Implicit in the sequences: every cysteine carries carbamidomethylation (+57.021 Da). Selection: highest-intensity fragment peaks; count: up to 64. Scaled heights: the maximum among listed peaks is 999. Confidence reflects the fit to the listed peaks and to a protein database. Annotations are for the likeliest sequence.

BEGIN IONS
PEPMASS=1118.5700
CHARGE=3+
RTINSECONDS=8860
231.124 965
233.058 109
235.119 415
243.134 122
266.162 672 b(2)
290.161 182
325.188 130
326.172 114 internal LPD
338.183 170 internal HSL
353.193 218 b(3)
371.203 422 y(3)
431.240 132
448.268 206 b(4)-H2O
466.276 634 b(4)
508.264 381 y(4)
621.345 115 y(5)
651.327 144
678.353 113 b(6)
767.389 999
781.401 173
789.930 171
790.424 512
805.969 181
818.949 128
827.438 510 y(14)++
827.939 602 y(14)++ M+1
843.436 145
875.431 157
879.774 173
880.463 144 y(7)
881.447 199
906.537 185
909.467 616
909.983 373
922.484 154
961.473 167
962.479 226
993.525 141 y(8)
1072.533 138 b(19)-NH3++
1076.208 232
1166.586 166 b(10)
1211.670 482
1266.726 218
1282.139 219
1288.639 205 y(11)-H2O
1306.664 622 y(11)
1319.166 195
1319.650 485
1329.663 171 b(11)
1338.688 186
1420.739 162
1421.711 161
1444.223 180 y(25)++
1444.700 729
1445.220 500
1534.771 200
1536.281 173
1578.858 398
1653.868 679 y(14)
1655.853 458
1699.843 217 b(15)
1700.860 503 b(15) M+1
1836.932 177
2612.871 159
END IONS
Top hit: KHSLPDLPYDYGALEPHINAQIMQLHHSK selected as M+1, fairly confident, 90%
Chemical formula: C151H230N42O43S
Monoisotopic mass: 3351.6823 Da
Share of listed intensity explained: 38%
From protein: Superoxide dismutase [Mn], mitochondrial (SOD2, P04179)
Protein positions: 25-53

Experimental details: Sample species: Homo sapiens. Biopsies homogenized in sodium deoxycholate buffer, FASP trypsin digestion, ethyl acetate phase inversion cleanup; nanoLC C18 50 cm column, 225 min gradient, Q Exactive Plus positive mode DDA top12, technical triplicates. Conditions of this sample: material: colon mucosa biopsy (sigmoid); clinical group: ulcerative colitis (non-inflamed tissue); method: nanoLC C18, Q Exactive Plus, positive DDA, label-free. The fragmentation method was HCD.